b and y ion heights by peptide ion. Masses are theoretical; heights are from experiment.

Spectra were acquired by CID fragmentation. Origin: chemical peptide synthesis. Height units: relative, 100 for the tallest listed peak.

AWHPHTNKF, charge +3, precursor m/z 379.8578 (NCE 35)
166.0863 8 y1
198.0949 1 b3++
255.1396 2 y4++
258.1237 43 b2
294.1812 16 y2
315.1508 9 b5++
365.6746 7 b6++
372.1954 51 y6++
395.1826 19 b3
408.2242 2 y3
422.6961 7 b7++
440.7249 100 y7++
486.7436 21 b8++
492.2354 2 b4
509.2718 6 y4
533.7645 21 y8++
629.2943 3 b5
646.3307 12 y5
730.3420 1 b6
743.3835 6 y6
844.3849 1 b7
880.4424 1 y7

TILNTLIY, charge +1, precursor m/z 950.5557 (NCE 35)
328.2231 2 b3
408.2493 1 y3
442.2660 9 b4
509.2970 3 y4
543.3137 9 b5
623.3399 1 y5
656.3978 68 b6
736.4240 8 y6
769.4818 100 b7

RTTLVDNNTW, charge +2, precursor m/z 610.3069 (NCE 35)
205.0972 27 y1
258.1561 2 b2
286.1818 1 b5++
306.1448 15 y2
343.6952 1 b6++
359.2037 3 b3
420.1878 3 y3
457.7382 3 b8++
472.2878 17 b4
508.2620 84 b9++
534.2307 6 y4
571.3562 75 b5
649.2576 34 y5
686.3832 12 b6
748.3260 11 y6
800.4261 9 b7
861.4101 3 y7
914.4690 19 b8
962.4578 3 y8
1015.5167 100 b9
1063.5055 1 y9

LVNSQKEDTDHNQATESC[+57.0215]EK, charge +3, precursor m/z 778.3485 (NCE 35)
262.1127 1 y4++
276.1554 2 y2
326.6340 1 y5++
327.2027 6 b3
377.1578 1 y6++
412.6764 1 y7++
414.2347 3 b4
436.1860 5 y3
508.2564 1 b9++
523.2181 32 y4
533.7271 1 y9++
542.2933 6 b5
602.2566 34 y10++
634.2993 24 b11++
652.2607 13 y5
659.7700 7 y11++
670.3882 5 b6
691.3207 41 b12++
710.2939 48 y12++
753.3083 37 y6
755.3500 36 b13++
767.8074 17 y13++
790.8686 8 b14++
799.4308 7 b7
824.3455 61 y7
832.3287 15 y14++
841.3925 7 b15++
896.3762 51 y15++
905.9138 22 b16++
914.4578 45 b8
949.4297 7 b17++
952.4041 46 y8
1003.9214 42 y17++
1015.5055 5 b9
1029.4451 6 b18++
1060.9429 100 y18++
1066.4470 39 y9
1093.9664 22 b19++
1110.4771 1 y19++
1130.5323 27 b10
1203.5059 7 y10
1267.5913 3 b11
1318.5328 2 y11
1381.6343 1 b12
1419.5804 3 y12
1509.6929 1 b13
1534.6074 2 y13
1580.7300 1 b14
1663.6500 1 y14
1681.7776 1 b15
1791.7450 1 y15
1810.8202 1 b16
1897.8523 1 b17

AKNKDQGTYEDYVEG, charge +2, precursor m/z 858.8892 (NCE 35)
304.1503 3 y3
314.1823 2 b3
422.2196 1 b8++
442.2773 8 b4
467.2137 6 y4
503.7513 1 b9++
557.3042 18 b5
568.2725 3 b10++
582.2406 2 y5
625.7860 13 b11++
685.3628 18 b6
702.3017 1 y12++
707.3177 23 b12++
711.2832 5 y6
756.8519 100 b13++
759.3232 2 y13++
821.3732 92 b14++
823.3707 4 y14++
843.4319 18 b8
874.3465 4 y7
975.3942 1 y8
1006.4952 18 b9
1032.4156 4 y9
1135.5378 24 b10
1160.4742 25 y10
1250.5648 41 b11
1275.5012 3 y11
1403.5962 2 y12
1413.6281 11 b12
1512.6965 6 b13
1517.6390 7 y13

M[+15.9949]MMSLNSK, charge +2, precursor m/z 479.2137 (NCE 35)
147.1128 2 y1
231.1396 1 y4++
234.1448 6 y2
279.0832 29 b2
340.1758 1 y6++
348.1878 15 y3
410.1237 30 b3
461.2718 28 y4
497.1557 3 b4
548.3038 61 y5
610.2397 2 b5
679.3444 100 y6
724.2827 3 b6
810.3848 10 y7
811.3147 7 b7

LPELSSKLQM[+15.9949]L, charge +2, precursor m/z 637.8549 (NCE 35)
211.1441 4 b2
279.1373 8 y2
340.1867 21 b3
368.2071 1 y6++
378.2185 1 b7++
407.1959 3 y3
411.7231 1 y7++
453.2708 12 b4
468.2652 1 y8++
498.7899 2 b9++
520.2800 6 y4
532.7864 1 y9++
540.3028 25 b5
572.3076 34 b10++
581.3128 100 y10++
627.3348 5 b6
648.3749 8 y5
735.4069 26 y6
755.4298 7 b7
822.4390 39 y7
868.5139 5 b8
935.5230 18 y8
996.5724 15 b9
1064.5657 12 y9
1143.6078 1 b10
1161.6184 2 y10

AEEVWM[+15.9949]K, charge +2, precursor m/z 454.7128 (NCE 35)
147.1128 2 y1
201.0870 35 b2
294.1482 3 y2
330.1296 11 b3
354.6729 2 y5++
419.1942 4 y6++
429.1980 13 b4
480.2275 28 y3
579.2960 26 y4
615.2773 2 b5
708.3385 100 y5
762.3127 6 b6
837.3811 1 y6

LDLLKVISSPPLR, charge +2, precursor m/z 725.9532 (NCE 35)
229.1183 3 b2
288.2030 1 y2
342.2024 28 b3
385.2320 2 y7++
385.2558 2 y3
398.2706 1 b7++
434.7662 1 y8++
455.2864 17 b4
482.3085 55 y4
485.3026 1 b9++
498.8137 17 y9++
555.3557 9 y10++
569.3406 34 y5
582.3553 1 b11++
583.3813 9 b5
611.8977 44 y11++
656.3726 64 y6
669.4112 4 y12++
682.4498 52 b6
769.4567 100 y7
795.5339 26 b7
868.5251 95 y8
882.5659 17 b8
969.5979 27 b9
996.6201 36 y9
1066.6506 1 b10
1109.7041 4 y10
1222.7882 1 y11
1276.7875 3 b12
1337.8151 1 y12

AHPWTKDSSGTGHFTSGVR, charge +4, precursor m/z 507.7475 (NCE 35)
166.1080 5 y3++
175.1190 3 y1
209.1033 100 b2
241.1309 1 b6+++
260.1479 1 y5++
268.4768 1 y7+++
274.1874 1 y2
279.4732 1 b7+++
287.4839 1 y8+++
297.1452 1 b5++
306.1561 1 b3
308.4839 1 b8+++
331.2088 3 y3
333.6821 5 y6++
337.4945 1 b9+++
340.1737 1 y10+++
356.5017 1 b10+++
361.1927 2 b6++
369.1844 1 y11+++
390.1842 1 b11+++
402.2116 5 y7++
409.1914 1 b12+++
418.2408 15 y4
430.7223 4 y8++
454.8777 25 b13+++
462.2221 4 b8++
479.2357 7 y14+++
481.2462 5 y9++
492.2354 6 b4
505.7382 1 b9++
509.7569 1 y10++
512.9182 2 y15+++
519.2885 20 y5
537.5831 5 b15+++
553.2729 10 y11++
566.5938 2 b16+++
574.9446 10 y16+++
584.7727 2 b11++
585.6009 1 b17+++
593.2831 2 b5
596.7889 13 y12++
613.2834 3 b12++
652.9819 4 y18+++
654.3024 22 y13++
666.3569 15 y6
681.8129 21 b13++
718.3499 6 y14++
721.3780 4 b6
755.3471 1 b14++
768.8737 27 y15++
803.4158 1 y7
836.4050 1 b7
849.3870 1 b16++
860.4373 1 y8
861.9133 3 y16++
877.8977 1 b17++
927.4319 1 b18++
961.4850 1 y9
978.9692 1 y18++
1018.5065 1 y10
1105.5385 1 y11
1192.5706 1 y12
1225.5596 1 b12
1307.5974 1 y13

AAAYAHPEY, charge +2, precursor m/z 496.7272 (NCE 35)
143.0815 6 b2
182.0812 17 y1
214.1186 20 b3
273.1214 1 y4++
293.1426 3 b6++
311.1237 2 y2
377.1819 20 b4
390.1716 2 y6++
406.1903 21 b8++
408.1765 16 y3
425.6901 55 y7++
448.2191 8 b5
461.2087 9 y8++
545.2354 12 y4
585.2780 11 b6
616.2725 65 y5
682.3307 4 b7
779.3359 51 y6
811.3734 23 b8
850.3730 100 y7
921.4101 3 y8

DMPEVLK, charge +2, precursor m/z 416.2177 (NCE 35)
147.1128 1 y1
247.0747 30 b2
260.1969 1 y2
293.1840 6 y5++
344.1275 1 b3
358.7042 1 y6++
473.1701 1 b4
488.3079 1 y4
572.2385 1 b5
585.3607 100 y5
685.3225 1 b6
716.4011 1 y6